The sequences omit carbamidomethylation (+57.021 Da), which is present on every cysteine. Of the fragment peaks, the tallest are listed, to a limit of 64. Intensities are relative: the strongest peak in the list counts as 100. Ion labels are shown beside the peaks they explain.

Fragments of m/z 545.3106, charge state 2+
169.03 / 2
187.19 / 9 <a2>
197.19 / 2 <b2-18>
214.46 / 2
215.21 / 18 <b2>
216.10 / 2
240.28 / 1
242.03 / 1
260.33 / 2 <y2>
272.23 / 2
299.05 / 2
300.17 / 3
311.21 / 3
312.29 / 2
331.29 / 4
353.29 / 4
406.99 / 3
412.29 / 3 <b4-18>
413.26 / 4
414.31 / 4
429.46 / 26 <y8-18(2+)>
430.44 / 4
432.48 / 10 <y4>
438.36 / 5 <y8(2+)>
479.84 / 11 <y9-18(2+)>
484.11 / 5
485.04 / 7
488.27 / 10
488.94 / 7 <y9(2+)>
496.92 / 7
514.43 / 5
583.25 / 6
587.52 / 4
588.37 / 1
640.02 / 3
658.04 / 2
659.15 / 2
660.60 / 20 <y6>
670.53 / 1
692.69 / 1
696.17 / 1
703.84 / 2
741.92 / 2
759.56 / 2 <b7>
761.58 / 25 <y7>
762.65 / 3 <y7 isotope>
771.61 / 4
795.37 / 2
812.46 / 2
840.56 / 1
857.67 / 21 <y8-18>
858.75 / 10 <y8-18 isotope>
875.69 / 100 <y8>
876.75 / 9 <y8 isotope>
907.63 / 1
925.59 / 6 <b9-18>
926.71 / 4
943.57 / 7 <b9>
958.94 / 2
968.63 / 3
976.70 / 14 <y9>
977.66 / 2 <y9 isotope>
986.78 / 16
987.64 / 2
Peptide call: LTNTDITALK (99%)
Monoisotopic mass: 1088.6077 Da
Precursor error: -1.0 ppm
Explained intensity: 69%
Taxon: Bacillus subtilis
Order not shown by the fragments: D5-I6

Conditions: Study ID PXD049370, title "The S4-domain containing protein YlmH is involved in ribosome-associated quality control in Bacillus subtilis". This one is from Bacillus subtilis subsp. subtilis str. 168. The sample: strain: 168; material: cells; medium: LB; extract: anti-FLAG affinity pull-down, in-gel tryptic digest. The proteins were cleaved with trypsin. Instrument for these spectra: Q Exactive Plus. Fragments were measured at unit resolution, so match them within 0.5 m/z.